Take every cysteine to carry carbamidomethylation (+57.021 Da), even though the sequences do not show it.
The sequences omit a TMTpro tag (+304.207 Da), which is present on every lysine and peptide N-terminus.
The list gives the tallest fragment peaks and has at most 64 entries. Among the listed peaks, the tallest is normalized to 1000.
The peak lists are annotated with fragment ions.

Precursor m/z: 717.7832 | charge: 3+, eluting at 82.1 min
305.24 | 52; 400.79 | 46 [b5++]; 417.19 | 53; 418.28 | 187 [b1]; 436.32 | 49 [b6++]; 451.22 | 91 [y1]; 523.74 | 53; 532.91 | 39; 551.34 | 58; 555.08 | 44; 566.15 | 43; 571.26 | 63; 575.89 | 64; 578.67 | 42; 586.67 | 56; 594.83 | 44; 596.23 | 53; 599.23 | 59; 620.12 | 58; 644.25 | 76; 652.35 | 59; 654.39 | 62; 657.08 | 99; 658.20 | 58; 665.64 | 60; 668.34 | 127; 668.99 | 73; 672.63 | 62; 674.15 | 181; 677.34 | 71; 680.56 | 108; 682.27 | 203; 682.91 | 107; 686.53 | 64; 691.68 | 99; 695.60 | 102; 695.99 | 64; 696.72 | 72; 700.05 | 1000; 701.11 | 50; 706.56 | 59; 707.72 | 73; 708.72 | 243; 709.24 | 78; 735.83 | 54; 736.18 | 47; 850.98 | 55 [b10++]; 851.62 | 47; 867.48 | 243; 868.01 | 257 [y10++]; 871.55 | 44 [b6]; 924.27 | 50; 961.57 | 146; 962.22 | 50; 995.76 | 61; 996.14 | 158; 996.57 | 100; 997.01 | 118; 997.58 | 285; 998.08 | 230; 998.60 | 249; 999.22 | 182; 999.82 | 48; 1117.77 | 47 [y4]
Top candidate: LPTIAAYAYKK
How sure: fairly high, 90%
Runners-up: none found
PTMs: only the fixed ones | Formula: C84[13C]21H170N16[15N]6O24 | Theoretical neutral mass: 2150.3285 Da | Precursor mass error: -0.3 ppm | Share of listed intensity explained: 11% | Bond coverage: 5 of 10 | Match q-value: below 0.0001 | Neutral mass: 2150.328 Da

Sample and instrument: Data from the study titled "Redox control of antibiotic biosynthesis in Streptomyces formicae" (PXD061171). The analysed material came from Streptomyces formicae. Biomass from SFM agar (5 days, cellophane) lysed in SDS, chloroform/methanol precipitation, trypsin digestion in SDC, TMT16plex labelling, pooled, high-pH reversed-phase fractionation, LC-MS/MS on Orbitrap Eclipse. Conditions of this sample: material: whole-cell biomass; medium: SFM agar; time: 5 days growth. Digestion enzyme: trypsin. Fragmentation was carried out by CID, with Orbitrap Eclipse as the instrument. MS2 resolution: low (0.5 m/z tolerance).